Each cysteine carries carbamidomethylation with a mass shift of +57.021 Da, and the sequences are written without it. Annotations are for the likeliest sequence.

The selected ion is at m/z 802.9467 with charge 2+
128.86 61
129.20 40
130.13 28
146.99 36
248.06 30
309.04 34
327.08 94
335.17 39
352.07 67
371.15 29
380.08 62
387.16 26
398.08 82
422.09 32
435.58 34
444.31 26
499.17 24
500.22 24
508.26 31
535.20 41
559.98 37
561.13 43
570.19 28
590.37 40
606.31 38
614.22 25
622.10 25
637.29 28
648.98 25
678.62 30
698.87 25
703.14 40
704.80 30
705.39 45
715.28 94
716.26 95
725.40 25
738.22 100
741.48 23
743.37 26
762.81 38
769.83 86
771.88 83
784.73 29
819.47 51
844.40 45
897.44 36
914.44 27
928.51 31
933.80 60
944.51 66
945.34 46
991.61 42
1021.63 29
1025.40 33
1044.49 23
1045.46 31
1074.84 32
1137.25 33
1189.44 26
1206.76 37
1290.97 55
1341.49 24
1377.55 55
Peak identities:
| m/z | ion |
|---|---|
| 146.99 | y1+ +K |
| 248.06 | y2+ +T |
| 335.17 | y3+ +S |
| 422.09 | y4+ +S |
| 535.20 | y5+ +I |
| 606.31 | y6+ +A |
| 705.39 | y7+ +V |
| 991.61 | y10+ +ASQ |
| 1377.55 | y14+ |
| 398.08 | b4+ |
| 614.22 | b6+ +ES |
| 500.22 | b10++ |
| 1189.44 | y12-H2O+ |
| 499.17 | a5+ |
Call: KVLGESASQVAISSTK
Probability: 0.99
PTMs: none; Chemical formula: C68H121N19O25; Theoretical neutral mass: 1603.8781 Da; Precursor mass error: +0.5 ppm; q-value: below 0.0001; Protein: 3-oxoacyl-[acyl-carrier-protein] synthase 2 (Tery_0451, Q119B4); Measured neutral mass: 1603.879 Da

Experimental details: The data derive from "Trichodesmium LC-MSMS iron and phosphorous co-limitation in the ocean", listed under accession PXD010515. Sample source (organism): Trichodesmium erythraeum IMS101. Sample conditions: strain: IMS101. The digestion used trypsin. The data come from Orbitrap Fusion. The fragment scans are low resolution (about ±0.5 m/z).